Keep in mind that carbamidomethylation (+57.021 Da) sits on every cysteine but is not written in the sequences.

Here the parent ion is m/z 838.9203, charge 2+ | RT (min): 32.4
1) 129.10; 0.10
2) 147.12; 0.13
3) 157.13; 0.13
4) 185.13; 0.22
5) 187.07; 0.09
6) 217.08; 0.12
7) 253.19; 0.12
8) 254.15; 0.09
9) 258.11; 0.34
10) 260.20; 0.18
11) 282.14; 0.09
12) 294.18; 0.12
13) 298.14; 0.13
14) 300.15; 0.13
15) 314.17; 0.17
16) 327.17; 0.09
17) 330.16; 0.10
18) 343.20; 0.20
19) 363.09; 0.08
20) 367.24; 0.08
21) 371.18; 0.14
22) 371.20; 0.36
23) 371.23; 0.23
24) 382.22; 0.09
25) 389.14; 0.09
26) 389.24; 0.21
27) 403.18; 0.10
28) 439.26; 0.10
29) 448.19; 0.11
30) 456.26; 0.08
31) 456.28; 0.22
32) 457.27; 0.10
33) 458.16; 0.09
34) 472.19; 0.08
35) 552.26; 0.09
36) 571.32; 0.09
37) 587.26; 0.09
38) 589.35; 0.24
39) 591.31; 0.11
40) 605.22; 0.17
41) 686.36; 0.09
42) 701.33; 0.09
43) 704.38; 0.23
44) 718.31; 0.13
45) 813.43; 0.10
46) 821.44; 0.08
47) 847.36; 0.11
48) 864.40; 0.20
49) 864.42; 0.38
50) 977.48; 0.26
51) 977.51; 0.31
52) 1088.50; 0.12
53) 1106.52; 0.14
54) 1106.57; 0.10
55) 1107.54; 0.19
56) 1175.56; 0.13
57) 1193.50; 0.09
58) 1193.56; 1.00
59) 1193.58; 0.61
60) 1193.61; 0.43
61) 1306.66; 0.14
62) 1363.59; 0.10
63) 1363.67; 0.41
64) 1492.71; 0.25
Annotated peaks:
| m/z | ion |
|---|---|
| 147.12 | y1 |
| 260.20 | y2 |
| 389.24 | y3 |
| 589.35 | y5 |
| 704.38 | y6 |
| 864.42 | y7 |
| 977.51 | y8 |
| 1106.57 | y9 |
| 1193.58 | y10 |
| 1306.66 | y11 |
| 1363.67 | y12 |
| 1492.71 | y13 |
| 185.13 | b2 |
| 314.17 | b3 |
| 371.20 | b4 |
| 571.32 | b6 |
| 813.43 | b8 |
| 1088.50 | b10 |
| 129.10 | y1-H2O |
| 371.23 | y3-H2O |
| 686.36 | y6-H2O |
| 1175.56 | y10-H2O |
| 157.13 | a2 |
| 343.20 | a4 |
| 187.07 | int EG |
| 217.08 | int SE |
| 258.11 | int AEG |
| 300.15 | int EGI |
| 330.16 | int ISE |
What it could be:
* IAEGISELCDSLELK 0.99
Modifications: only the fixed ones
Chemical formula: C71H121N17O27S
Calculated monoisotopic mass: 1675.8339 Da
Intensity explained: 53%
Bonds covered: 12 of 14
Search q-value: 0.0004
Precursor neutral mass: 1675.826 Da

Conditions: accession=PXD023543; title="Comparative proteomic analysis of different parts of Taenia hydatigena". The sample was taken from Taenia hydatigena. Digested with trypsin. Acquisition instrument: TripleTOF 5600.